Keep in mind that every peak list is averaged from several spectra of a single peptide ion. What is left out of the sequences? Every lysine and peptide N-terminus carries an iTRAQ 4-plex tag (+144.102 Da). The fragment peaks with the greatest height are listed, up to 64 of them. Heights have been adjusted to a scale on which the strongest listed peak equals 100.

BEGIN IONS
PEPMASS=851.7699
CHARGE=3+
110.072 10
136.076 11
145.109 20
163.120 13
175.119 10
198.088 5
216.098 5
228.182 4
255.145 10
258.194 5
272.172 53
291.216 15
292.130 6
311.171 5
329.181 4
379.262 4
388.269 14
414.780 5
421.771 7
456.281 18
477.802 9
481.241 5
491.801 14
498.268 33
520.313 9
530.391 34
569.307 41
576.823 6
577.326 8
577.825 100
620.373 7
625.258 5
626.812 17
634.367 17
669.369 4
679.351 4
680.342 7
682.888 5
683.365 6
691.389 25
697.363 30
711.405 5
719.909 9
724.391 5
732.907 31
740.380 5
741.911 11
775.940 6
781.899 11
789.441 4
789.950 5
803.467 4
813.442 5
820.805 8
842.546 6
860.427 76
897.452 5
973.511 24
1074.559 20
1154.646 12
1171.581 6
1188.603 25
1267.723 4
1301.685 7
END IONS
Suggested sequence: IKPSQS(ph)AGDINTIYQAPEPR
Est. probability: 98%
Formula: C103[13C]6H178N29[15N]2O37P
Explained intensity: 77%
Bond coverage: 13 of 19
Source protein: Mitogen-activated protein kinase kinase kinase 3 (Map3k3, Q61084)
Order not fixed by the main ion series: P3-Q5, S6-D9, P17-E18
What each peak is:
136.08 imm. Y
145.11 intact tag
175.12 y1
198.09 internal-SQ-18
216.10 internal-SQ
255.15 y2-17
258.19 b1
272.17 y2
292.13 internal-YQ
311.17 internal-INT-18
329.18 internal-INT
421.77 b5(2+)
456.28 b6-98(2+)
481.24 y4-17
491.80 b7-98(2+)
498.27 y4
520.31 b8-98(2+)
530.39 b2
569.31 y5
577.83 b9-98(2+)
626.81 b9(2+)
634.37 b10-98(2+)
679.35 y6-18
680.34 y6-17
691.39 b11-98(2+)
697.36 y6
740.38 b11(2+)
741.91 b12-98(2+)
781.90 b12-18(2+)
860.43 y7
973.51 y8
1074.56 y9
1154.65 b9-98
1171.58 y10-17
1188.60 y10
1267.72 b10-98
1301.69 y11

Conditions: The origin of the sample is Mus musculus. Fragmentation method: HCD.